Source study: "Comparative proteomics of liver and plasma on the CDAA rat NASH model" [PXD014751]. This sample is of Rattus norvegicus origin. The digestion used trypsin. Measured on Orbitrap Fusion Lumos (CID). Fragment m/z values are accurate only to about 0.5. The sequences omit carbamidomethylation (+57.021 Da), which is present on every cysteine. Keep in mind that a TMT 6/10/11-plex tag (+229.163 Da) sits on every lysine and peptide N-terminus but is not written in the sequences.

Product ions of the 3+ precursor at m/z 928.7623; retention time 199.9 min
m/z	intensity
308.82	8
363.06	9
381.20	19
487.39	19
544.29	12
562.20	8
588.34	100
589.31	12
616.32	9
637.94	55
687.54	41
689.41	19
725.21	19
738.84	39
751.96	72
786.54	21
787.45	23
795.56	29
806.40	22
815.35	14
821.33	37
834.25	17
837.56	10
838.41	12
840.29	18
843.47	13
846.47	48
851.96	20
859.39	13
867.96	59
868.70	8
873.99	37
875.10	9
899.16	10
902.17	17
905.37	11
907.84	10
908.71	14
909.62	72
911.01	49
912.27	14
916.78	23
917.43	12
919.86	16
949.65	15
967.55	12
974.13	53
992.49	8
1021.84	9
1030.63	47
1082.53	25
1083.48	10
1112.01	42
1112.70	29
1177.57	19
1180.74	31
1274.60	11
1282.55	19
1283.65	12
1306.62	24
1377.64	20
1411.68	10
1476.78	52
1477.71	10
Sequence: RDDNNESDVVESLDEIYHTGTF
Confidence in the match: 0.99
Close rivals: none close
Modified residues: only the fixed ones | Elemental formula: C115[13C]4H179N30[15N]O46 | Cleavages seen: 15 of 21 | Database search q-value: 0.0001 | Source protein: Lon protease homolog, mitochondrial (Lonp1, Q924S5) | Position in protein: 158-179 | Protein's organism: Rattus norvegicus | Observed mass: 2783.265 Da | Termini: one end was not made by the enzyme | Residues whose order the peaks leave open: R1-D3, N4-E6, S7-V9
Fragment annotation: 562.20 (y5); 725.21 (y6); 838.41 (y7); 967.55 (y8); 1082.53 (y9); 1282.55 (y11); 1411.68 (y12); 616.32 (b3); 308.82 (b3^2+); 487.39 (b6^2+); 1274.60 (b9); 637.94 (b9^2+); 687.54 (b10^2+); 751.96 (b11^2+); 795.56 (b12^2+); 851.96 (b13^2+); 909.62 (b14^2+); 974.13 (b15^2+); 1030.63 (b16^2+); 1112.01 (b17^2+); 1180.74 (b18^2+); 821.33 (b19^3+); 840.29 (b20^3+); 873.99 (b21^3+); 544.29 (y5-H2O); 1177.57 (y10-H2O); 786.54 (b12-H2O^2+); 588.34 (a3 or b8^2+); 1083.48 (y9 isotope); 1283.65 (y11 isotope)